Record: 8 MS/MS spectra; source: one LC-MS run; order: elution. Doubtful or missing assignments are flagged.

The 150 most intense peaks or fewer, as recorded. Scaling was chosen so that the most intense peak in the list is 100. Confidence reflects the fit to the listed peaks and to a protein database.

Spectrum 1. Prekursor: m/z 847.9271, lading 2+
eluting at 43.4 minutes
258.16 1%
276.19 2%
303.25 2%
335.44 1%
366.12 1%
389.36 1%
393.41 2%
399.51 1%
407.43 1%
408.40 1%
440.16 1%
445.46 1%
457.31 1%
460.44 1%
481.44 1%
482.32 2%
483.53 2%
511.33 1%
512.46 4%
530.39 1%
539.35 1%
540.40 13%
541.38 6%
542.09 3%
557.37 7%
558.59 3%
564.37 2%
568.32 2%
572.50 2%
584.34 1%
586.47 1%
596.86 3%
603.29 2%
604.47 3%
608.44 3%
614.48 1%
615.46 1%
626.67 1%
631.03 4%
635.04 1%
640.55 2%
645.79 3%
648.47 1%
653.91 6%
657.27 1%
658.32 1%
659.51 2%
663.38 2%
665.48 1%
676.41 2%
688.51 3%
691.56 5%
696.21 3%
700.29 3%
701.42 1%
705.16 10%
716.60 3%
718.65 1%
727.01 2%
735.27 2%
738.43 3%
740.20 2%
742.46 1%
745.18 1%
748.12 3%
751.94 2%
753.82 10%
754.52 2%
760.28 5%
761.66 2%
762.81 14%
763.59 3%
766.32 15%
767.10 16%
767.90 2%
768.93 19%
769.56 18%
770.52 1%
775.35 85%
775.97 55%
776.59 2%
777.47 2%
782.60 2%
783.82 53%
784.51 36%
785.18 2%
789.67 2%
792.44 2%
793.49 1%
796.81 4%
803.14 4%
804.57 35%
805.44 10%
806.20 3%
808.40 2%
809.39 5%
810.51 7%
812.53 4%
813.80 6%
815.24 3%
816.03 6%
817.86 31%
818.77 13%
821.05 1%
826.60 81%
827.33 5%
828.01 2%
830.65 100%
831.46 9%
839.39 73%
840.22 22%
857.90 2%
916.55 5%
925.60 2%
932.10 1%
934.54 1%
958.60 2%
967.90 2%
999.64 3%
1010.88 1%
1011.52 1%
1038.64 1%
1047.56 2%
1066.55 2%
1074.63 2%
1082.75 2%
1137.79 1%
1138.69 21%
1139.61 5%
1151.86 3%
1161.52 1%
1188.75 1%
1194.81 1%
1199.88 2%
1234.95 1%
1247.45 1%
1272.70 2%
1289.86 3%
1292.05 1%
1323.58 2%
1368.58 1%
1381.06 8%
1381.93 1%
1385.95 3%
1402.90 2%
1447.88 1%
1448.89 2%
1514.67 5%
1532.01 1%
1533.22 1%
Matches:
* (+43.01)-DRLEGYRSASQIEK [0.80]
* something else [0.20]
Assignments: 540.40 = b4-NH3, 541.38 = b4-NH3 M+1, 557.37 = b4, 604.47 = y5, 762.81 = y7, 768.93 = y13²⁺, 775.35 = b13²⁺, 839.39 = prec-H2O²⁺, 916.55 = b7-NH3, 1074.63 = b9-NH3, 1138.69 = y10, 1139.61 = y10 M+1, 1289.86 = b11-NH3, 1381.06 = y12, 1381.93 = y12 M+1

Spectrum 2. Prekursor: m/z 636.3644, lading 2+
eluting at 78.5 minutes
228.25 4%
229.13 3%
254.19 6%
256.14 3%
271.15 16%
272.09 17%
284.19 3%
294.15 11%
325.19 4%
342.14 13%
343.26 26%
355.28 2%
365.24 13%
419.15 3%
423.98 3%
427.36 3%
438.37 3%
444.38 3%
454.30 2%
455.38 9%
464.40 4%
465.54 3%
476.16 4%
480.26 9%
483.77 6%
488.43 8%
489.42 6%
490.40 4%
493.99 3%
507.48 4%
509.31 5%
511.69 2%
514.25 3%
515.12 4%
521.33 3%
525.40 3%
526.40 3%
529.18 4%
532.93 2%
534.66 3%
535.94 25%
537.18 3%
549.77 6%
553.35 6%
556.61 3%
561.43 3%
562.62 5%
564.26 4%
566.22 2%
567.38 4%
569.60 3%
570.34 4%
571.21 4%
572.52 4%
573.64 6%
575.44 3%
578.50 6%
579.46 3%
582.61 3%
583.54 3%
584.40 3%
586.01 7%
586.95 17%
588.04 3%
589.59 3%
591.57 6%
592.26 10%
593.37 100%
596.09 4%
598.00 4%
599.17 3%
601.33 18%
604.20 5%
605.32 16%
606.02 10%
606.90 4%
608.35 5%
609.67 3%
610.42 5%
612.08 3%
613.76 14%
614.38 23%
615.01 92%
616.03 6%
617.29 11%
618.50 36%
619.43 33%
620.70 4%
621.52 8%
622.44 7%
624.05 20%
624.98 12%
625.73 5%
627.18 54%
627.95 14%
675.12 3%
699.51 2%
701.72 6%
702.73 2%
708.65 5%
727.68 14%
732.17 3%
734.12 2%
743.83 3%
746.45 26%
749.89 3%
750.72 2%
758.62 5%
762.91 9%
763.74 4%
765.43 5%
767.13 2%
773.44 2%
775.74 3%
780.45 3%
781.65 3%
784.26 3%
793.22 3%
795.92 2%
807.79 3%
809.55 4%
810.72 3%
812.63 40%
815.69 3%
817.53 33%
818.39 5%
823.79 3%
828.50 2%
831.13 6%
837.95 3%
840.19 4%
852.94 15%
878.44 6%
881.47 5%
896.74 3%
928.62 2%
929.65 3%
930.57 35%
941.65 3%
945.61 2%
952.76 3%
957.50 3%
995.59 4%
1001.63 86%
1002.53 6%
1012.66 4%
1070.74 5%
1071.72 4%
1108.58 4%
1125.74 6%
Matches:
* VK(+43.01)ALAEEDLLK [0.85]
* something else [0.15]
Source protein: Polyribonucleotide nucleotidyltransferase (pnp, P50849)
Assignments: 254.19 = b2-NH3, 271.15 = b2, 325.19 = b3-NH3, 342.14 = b3, 427.36 = a4, 438.37 = b4-NH3, 455.38 = b4, 488.43 = y4, 526.40 = b5, 586.95 = y10²⁺, 617.29 = y5, 627.18 = prec-H2O²⁺, 746.45 = y6, 817.53 = y7, 818.39 = y7 M+1, 881.47 = b8-H2O, 930.57 = y8, 995.59 = b9-NH3, 1001.63 = y9, 1002.53 = y9 M+1, 1012.66 = b9, 1125.74 = b10

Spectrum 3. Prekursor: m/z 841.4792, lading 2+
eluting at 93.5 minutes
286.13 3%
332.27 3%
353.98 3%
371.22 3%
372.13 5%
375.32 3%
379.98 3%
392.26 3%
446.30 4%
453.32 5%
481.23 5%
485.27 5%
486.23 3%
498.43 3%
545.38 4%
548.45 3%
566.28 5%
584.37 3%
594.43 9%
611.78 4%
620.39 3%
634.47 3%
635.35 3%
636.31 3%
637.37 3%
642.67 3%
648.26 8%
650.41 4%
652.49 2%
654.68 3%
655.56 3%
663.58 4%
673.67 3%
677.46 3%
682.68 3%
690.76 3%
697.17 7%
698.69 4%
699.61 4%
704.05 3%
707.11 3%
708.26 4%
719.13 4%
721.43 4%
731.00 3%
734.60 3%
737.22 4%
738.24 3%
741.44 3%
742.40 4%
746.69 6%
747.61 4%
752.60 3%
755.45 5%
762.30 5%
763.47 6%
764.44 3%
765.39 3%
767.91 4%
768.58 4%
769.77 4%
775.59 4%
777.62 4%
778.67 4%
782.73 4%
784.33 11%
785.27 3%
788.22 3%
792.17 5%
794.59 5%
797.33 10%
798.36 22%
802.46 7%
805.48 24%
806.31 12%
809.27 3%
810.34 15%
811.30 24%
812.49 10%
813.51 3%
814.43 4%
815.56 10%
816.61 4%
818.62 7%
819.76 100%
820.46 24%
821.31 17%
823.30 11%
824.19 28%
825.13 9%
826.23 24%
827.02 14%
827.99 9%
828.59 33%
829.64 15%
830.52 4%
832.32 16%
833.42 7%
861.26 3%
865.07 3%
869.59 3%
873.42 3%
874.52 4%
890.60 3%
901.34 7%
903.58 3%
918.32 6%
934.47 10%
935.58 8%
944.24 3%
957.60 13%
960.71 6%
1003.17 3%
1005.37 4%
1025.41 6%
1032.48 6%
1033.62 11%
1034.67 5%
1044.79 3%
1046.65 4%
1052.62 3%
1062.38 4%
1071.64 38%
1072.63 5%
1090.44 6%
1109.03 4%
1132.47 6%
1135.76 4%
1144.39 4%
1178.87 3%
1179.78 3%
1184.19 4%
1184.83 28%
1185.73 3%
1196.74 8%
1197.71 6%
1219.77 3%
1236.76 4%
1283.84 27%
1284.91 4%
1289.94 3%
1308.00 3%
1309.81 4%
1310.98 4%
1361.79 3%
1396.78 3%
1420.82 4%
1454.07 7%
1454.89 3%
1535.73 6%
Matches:
* (+43.01)-GKGIVLNEPSVVALDK [0.80]
* GK(+43.01)GIVLNEPSVVALDK [0.10]
* something else [0.10]
Localization is not certain.
Source protein: Cell shape-determining protein Mbl (mbl, P39751)
Assignments under the best match: 375.32 = y3, 446.30 = y4, 498.43 = b5, 545.38 = y5, 594.43 = b6-NH3, 828.59 = y8, 829.64 = y8 M+1, 832.32 = prec-H2O²⁺, 957.60 = y9, 1071.64 = y10, 1072.63 = y10 M+1, 1184.83 = y11, 1185.73 = y11 M+1, 1219.77 = b12-NH3, 1236.76 = b12, 1283.84 = y12, 1284.91 = y12 M+1, 1420.82 = b14

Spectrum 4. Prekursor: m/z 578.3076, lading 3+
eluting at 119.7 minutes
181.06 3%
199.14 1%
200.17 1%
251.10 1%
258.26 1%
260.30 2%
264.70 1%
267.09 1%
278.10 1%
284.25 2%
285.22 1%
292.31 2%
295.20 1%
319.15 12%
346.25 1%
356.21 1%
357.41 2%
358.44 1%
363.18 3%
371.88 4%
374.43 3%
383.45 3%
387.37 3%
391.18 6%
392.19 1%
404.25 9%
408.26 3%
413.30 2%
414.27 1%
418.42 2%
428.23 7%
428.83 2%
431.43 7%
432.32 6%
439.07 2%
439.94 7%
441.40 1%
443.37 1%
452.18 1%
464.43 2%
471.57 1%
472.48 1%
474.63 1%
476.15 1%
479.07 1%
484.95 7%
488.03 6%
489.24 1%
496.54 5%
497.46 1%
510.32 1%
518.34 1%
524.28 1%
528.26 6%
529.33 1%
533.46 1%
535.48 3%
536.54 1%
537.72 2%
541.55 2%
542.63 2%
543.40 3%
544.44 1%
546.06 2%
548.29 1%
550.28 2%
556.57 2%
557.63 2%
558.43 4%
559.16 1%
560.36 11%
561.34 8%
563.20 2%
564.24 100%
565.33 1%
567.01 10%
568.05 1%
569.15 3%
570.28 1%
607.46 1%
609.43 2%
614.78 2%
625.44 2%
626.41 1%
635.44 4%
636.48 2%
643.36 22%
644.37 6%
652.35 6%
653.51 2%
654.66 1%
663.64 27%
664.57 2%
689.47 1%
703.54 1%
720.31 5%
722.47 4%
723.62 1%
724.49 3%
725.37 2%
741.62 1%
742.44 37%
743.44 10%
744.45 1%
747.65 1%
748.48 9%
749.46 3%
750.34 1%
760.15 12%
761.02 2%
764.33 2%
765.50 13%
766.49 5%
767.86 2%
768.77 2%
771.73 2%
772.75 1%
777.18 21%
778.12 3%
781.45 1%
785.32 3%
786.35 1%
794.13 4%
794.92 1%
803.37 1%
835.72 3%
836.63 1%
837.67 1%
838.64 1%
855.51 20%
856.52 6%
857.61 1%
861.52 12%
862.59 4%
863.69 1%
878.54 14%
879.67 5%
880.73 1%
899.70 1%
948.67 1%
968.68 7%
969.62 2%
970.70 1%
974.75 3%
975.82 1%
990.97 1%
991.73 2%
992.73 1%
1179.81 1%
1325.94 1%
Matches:
* (+43.01)-HNLPFLLLVDDEHK [0.90]
Source protein: Peroxiredoxin Bcp (ygaF, Q796Y8)
Assignments: 181.06 = b1, 371.88 = y6²⁺, 408.26 = b3, 413.30 = y3, 428.23 = y7²⁺, 439.94 = b7²⁺, 484.95 = y8²⁺, 496.54 = b8²⁺, 528.26 = y4, 529.33 = y4 M+1, 541.55 = y9²⁺, 635.44 = b5-NH3, 636.48 = b5-NH3 M+1, 643.36 = y5, 644.37 = y5 M+1, 652.35 = b5, 653.51 = b5 M+1, 663.64 = y11²⁺, 724.49 = y6-H2O, 742.44 = y6, 743.44 = y6 M+1, 748.48 = b6-NH3, 749.46 = b6-NH3 M+1, 765.50 = b6, 766.49 = b6 M+1, 777.18 = y13²⁺, 794.13 = b13²⁺, 855.51 = y7, 856.52 = y7 M+1, 861.52 = b7-NH3, 862.59 = b7-NH3 M+1, 878.54 = b7, 879.67 = b7 M+1, 968.68 = y8, 969.62 = y8 M+1

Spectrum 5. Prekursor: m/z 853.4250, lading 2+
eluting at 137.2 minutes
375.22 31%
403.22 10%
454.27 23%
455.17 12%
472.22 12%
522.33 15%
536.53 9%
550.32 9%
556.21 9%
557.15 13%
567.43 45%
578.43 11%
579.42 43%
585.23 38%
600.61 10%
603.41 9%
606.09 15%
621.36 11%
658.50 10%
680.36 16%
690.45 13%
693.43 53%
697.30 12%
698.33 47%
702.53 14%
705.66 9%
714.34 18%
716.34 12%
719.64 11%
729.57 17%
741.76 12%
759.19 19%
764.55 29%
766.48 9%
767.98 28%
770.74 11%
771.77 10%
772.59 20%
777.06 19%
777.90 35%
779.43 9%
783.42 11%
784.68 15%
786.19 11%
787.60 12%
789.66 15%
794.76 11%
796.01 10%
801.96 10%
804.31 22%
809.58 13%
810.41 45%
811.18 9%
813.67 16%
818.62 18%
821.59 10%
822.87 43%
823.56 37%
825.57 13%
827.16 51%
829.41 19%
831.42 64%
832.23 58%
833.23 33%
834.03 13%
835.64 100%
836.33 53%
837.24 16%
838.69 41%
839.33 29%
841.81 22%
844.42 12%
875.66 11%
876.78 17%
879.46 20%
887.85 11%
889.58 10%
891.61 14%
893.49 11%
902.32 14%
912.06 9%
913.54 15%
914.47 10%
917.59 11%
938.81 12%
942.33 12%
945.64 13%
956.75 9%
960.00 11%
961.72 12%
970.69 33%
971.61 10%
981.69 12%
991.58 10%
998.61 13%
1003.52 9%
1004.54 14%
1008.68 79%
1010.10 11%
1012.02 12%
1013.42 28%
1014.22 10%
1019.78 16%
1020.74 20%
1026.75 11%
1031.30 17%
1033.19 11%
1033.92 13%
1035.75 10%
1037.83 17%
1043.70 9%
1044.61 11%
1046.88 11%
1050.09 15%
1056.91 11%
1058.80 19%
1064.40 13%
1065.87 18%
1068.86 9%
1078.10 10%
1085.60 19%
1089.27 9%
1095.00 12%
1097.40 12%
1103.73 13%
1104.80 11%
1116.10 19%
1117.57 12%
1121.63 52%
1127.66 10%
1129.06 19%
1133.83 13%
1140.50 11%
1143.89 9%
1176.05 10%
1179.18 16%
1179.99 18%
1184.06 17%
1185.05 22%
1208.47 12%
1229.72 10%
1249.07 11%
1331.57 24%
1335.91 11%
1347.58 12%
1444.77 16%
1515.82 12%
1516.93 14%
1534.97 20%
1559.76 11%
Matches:
* (+43.01)-QAQTLLDEANGFIDK [0.90]
Source protein: N-acetylmuramic acid 6-phosphate etherase (murQ, Q45582)
Assignments: 375.22 = y3, 454.27 = b4-H2O, 472.22 = b4, 522.33 = y4, 567.43 = b5-H2O, 579.42 = y5, 585.23 = b5, 680.36 = b6-H2O, 693.43 = y6, 698.33 = b6, 764.55 = y7, 844.42 = prec-H2O²⁺, 893.49 = y8, 1008.68 = y9, 1013.42 = b9, 1121.63 = y10, 1127.66 = b10, 1331.57 = b12, 1444.77 = b13, 1534.97 = y14, 1559.76 = b14

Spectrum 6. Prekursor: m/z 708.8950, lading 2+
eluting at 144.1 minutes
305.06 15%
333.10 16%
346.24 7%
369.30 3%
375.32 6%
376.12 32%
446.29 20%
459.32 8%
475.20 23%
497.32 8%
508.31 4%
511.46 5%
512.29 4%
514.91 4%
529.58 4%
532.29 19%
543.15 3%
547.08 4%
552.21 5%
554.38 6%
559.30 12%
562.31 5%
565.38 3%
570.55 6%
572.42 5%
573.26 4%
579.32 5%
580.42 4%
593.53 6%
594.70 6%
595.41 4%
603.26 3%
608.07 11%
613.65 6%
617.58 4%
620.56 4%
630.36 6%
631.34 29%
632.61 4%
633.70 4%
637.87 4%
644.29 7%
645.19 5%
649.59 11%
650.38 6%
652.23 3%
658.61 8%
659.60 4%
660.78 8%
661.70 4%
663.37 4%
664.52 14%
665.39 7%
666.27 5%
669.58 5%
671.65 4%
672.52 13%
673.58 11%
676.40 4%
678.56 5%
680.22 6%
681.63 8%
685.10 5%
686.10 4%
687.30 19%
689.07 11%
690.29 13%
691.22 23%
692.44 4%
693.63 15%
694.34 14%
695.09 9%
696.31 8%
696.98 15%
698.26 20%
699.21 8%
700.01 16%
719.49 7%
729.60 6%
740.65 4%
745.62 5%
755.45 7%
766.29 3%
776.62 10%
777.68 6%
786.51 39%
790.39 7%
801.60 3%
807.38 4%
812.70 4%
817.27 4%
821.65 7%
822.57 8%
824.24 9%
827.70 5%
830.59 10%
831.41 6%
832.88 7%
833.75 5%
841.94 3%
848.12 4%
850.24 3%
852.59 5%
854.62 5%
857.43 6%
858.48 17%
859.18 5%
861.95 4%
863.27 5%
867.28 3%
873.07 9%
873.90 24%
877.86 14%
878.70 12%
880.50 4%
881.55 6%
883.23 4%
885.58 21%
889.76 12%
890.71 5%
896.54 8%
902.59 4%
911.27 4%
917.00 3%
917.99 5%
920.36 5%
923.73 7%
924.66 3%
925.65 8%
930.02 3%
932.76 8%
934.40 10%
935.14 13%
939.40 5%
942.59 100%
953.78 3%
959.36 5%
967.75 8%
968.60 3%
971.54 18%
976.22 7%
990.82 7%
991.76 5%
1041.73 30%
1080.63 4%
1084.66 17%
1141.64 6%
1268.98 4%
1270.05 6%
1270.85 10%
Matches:
* (+43.01)-FNAVGVNIILGEK [0.90]
Source protein: Uncharacterized protein YydD (yydD, Q45598)
Assignments: 305.06 = b2, 333.10 = y3, 376.12 = b3, 446.29 = y4, 475.20 = b4, 532.29 = b5, 559.30 = y5, 631.34 = b6, 672.52 = y6, 700.01 = prec-H2O²⁺, 786.51 = y7, 858.48 = b8, 885.58 = y8, 942.59 = y9, 971.54 = b9, 1041.73 = y10, 1084.66 = b10, 1141.64 = b11, 1270.85 = b12

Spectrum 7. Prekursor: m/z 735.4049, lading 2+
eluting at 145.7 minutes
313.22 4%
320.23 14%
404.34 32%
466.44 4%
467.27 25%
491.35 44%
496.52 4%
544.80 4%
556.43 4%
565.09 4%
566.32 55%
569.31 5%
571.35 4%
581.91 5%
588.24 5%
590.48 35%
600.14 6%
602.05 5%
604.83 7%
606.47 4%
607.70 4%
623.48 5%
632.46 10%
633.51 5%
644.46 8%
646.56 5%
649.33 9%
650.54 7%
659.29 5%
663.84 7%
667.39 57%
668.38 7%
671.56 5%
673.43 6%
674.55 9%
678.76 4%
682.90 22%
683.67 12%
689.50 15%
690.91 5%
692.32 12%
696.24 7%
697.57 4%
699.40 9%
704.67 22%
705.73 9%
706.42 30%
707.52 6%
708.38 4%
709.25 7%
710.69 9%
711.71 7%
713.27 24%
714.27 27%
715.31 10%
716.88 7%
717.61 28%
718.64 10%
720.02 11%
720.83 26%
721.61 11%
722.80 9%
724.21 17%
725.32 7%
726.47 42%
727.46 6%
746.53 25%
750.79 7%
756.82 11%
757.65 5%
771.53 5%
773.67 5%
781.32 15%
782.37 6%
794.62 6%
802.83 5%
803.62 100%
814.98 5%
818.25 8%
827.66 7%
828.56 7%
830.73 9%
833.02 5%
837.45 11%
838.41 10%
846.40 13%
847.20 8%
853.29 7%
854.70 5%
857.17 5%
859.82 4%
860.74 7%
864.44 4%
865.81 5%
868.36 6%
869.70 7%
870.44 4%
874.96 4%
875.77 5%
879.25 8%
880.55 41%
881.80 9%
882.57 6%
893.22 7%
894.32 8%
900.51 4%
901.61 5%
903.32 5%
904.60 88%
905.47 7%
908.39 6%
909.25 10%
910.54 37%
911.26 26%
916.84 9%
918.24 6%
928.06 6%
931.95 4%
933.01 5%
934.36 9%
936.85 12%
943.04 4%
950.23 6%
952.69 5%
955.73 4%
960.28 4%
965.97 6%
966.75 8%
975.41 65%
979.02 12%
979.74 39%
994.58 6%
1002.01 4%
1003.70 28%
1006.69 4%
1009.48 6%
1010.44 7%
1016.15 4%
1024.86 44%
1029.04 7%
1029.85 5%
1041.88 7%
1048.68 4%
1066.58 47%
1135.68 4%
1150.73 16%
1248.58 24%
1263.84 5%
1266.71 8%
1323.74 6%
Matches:
* (+43.01)-YIFVTGGVVSSLGK [0.90]
Source protein: CTP synthase (pyrG, P13242)
Assignments: 320.23 = b2, 404.34 = y4, 467.27 = b3, 491.35 = y5, 566.32 = b4, 590.48 = y6, 632.46 = y13²⁺, 649.33 = b5-H2O, 667.39 = b5, 668.38 = b5 M+1, 671.56 = y7-H2O, 689.50 = y7, 706.42 = b6-H2O, 707.52 = b6-H2O M+1, 726.47 = prec-H2O²⁺, 746.53 = y8, 781.32 = b7, 782.37 = b7 M+1, 803.62 = y9, 880.55 = b8, 904.60 = y10, 905.47 = y10 M+1, 979.74 = b9, 1003.70 = y11, 1048.68 = b10-H2O, 1066.58 = b10, 1135.68 = b11-H2O, 1150.73 = y12, 1263.84 = y13, 1266.71 = b12, 1323.74 = b13

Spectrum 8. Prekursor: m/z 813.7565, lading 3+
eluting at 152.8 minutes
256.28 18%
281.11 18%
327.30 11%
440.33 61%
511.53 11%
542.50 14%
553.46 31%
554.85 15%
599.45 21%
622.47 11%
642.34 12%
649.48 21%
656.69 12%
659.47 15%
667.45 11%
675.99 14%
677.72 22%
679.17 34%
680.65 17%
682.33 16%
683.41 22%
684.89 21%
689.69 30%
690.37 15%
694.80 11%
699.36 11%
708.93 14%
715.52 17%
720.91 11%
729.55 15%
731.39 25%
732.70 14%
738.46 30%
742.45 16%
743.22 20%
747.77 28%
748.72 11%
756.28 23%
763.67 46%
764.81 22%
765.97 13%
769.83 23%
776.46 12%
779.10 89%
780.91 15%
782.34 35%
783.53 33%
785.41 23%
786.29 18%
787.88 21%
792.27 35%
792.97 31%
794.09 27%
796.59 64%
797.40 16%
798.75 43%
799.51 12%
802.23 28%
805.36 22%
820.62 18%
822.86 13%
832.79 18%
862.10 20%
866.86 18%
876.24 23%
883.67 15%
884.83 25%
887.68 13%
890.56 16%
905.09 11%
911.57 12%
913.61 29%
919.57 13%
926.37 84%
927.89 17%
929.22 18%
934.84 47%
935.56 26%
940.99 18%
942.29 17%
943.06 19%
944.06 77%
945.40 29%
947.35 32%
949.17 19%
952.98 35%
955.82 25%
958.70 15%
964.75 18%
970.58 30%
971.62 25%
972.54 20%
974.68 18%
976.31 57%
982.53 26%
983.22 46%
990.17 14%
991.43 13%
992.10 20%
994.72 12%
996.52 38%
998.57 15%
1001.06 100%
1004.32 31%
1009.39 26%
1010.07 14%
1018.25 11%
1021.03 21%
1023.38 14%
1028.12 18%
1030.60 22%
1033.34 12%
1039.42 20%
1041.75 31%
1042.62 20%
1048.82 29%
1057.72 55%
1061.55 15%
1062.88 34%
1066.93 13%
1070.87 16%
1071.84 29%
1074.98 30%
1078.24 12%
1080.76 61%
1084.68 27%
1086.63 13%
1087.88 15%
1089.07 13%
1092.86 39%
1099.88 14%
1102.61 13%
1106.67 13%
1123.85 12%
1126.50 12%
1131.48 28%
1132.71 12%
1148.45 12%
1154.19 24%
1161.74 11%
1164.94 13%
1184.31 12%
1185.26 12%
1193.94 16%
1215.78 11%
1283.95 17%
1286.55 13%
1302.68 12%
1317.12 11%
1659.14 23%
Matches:
* (+43.01)-VLAIIPSNGERYLSTPLYQFD [0.85]
* something else [0.15]
Source protein: Cysteine synthase (cysK, P37887)
Assignments: 256.28 = b2, 281.11 = y2, 327.30 = b3, 440.33 = b4, 553.46 = b5, 679.17 = b12²⁺, 779.10 = b14²⁺, 782.34 = y6, 890.56 = b9-H2O, 934.84 = b17²⁺, 944.06 = y16²⁺, 970.58 = y8, 1092.86 = y19²⁺

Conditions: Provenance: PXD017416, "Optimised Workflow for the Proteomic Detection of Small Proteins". Origin (species): Bacillus subtilis subsp. subtilis str. 168. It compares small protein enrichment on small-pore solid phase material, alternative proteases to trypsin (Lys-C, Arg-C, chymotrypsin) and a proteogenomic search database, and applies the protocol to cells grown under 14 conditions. The sample was digested using trypsin. The spectra were recorded with CID fragmentation. Fragment tolerance: 0.5 m/z.